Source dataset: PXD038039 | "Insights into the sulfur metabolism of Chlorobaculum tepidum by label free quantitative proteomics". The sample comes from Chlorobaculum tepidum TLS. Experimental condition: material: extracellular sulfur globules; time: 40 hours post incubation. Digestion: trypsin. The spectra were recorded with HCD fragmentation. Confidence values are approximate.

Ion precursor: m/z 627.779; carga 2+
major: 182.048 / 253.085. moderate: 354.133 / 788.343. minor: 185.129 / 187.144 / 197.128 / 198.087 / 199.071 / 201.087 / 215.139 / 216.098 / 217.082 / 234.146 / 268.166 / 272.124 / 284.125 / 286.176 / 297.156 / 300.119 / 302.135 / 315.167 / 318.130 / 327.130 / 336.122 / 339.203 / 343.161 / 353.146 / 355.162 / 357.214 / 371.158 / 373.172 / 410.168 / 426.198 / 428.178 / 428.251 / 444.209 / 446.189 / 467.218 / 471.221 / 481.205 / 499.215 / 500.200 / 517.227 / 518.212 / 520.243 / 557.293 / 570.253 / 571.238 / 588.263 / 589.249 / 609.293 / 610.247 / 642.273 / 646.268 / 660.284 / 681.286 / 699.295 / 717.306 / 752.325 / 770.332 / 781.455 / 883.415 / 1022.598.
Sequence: GASETAEAAITAM[Dioxidation]
Estimated confidence: 90%
Matched intensity: 80%
Bond coverage: 9 of 12
Species: Chlorobaculum tepidum
Observed mass: 1253.543 Da
Matched peaks:
182.048	y1
185.129	AI internal
187.144	IT-28 internal
197.128	IT-18 internal
198.087	b3-18
199.071	SE-18 internal
201.087	AE internal
215.139	IT internal
216.098	b3
217.082	SE internal
253.085	y2
268.166	AIT-18 internal
272.124	AEA internal
284.125	ETA-18 internal
286.176	AIT internal
300.119	SET-18 internal
302.135	ETA internal
318.130	SET internal
327.130	b4-18
336.122	y3-18
343.161	AEAA internal
354.133	y3
357.214	AAIT internal
373.172	TAEA internal
428.178	b5-18
446.189	b5
467.218	y4
499.215	b6-18
517.227	b6
520.243	y5-18
609.293	y6
646.268	b7
699.295	b8-18
717.306	b8
770.332	b9-18
788.343	b9
883.415	b10-18